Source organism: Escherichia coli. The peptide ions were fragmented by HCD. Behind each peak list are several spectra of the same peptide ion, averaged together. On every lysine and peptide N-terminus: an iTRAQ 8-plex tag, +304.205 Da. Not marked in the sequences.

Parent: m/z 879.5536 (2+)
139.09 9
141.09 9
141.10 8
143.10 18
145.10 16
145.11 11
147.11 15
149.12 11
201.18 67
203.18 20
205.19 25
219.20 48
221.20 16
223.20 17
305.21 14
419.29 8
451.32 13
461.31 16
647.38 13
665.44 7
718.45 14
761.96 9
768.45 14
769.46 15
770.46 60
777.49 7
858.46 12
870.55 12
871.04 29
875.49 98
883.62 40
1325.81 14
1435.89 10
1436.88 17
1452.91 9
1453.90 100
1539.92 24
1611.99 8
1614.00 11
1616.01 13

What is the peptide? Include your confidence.
RGEIDKK
Probability correct: 99%
Other possibilities: n/a

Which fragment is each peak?
b5 at 875.49, y2 at 883.62, precursor-NH3^2 at 871.04, b1 at 461.31, cleaved tag at 305.21, y1 at 451.32, b3 at 647.38, precursor-H2O^2 at 870.55, b5-NH3 at 858.46